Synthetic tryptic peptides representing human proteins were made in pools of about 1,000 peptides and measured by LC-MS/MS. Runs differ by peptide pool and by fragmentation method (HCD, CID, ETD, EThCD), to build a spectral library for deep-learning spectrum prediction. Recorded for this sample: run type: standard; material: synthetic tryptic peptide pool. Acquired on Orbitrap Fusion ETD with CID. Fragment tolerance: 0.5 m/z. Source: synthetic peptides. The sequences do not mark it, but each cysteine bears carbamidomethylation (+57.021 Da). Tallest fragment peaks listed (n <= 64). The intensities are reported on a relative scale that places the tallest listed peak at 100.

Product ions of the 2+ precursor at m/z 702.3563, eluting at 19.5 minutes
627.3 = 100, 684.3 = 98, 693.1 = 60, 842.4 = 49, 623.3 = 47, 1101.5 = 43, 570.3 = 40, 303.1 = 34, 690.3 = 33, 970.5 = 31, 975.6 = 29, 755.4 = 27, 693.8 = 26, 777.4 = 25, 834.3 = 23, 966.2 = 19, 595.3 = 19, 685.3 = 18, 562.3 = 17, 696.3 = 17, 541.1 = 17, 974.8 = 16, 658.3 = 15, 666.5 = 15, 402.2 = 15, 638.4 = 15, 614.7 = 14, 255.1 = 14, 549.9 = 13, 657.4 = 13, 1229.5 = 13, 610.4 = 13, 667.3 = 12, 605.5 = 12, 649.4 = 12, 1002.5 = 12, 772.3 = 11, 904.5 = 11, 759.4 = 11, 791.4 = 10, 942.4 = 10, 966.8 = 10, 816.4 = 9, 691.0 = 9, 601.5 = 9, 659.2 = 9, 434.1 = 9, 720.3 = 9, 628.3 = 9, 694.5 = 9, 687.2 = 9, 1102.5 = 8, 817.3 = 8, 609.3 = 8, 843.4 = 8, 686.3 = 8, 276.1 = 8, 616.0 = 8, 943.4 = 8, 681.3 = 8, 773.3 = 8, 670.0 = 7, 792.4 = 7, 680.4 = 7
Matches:
1) SAFQQSQGPAVQR, confident, 99%
Error: +1.9 ppm; Explained intensity: 50%; Neutral mass: 1402.698 Da; Residues the ladder does not order: S1-A2, P9-A10
Annotated peaks: 303.1: y2; 402.2: y3; 434.1: b4; 549.9: y10++; 562.3: b5; 570.3: y5; 623.3: y11++; 627.3: y6; 628.3: y6 13C; 649.4: b6; 693.1: precursor-H2O++; 755.4: y7; 759.4: b7-H2O; 777.4: b7; 816.4: b8-H2O; 834.3: b8; 842.4: y8; 843.4: y8 13C; 970.5: y9; 1002.5: b10; 1101.5: b11; 1102.5: b11 13C; 1229.5: b12